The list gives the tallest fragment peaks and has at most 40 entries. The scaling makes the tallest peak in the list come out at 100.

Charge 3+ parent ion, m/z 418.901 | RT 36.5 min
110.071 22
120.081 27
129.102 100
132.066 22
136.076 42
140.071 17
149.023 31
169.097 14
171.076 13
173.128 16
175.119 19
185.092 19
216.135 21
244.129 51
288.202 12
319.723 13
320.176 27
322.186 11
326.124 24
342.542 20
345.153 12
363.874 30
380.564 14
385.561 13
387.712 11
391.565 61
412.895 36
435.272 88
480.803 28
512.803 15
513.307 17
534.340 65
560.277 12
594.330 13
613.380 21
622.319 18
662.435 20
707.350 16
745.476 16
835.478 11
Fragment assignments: 322.19 -> y2 +RF | 435.27 -> y3 +L | 534.34 -> y4 +V | 662.44 -> y5 +K | 512.80 -> y8++ +SKM[Oxidation] | 745.48 -> y6-CH4SO | 480.80 -> y8-CH4SO++ | 412.90 -> p-H2O+++ | 120.08 -> Imm-F | 513.31 -> y8++ isotope
Proposed sequence: ETSKM[Oxidation]KVLRF
Confidence: 99%
Lower-ranked matches: none
Modified residues: oxidation on M5; Molecular formula: C55H95N15O16S; Source protein: Melanoma-associated antigen D1 (MAGED1, Q9Y5V3); Location: 641-650; Stretches of unproven order: E1-T2, S3-M5, R9-F10

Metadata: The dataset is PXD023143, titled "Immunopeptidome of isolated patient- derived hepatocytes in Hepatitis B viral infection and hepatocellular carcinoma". Sample from Homo sapiens. The experiment did not involve protease digestion of the sample. Spectra were acquired by HCD fragmentation; the instrument was Orbitrap Fusion Lumos.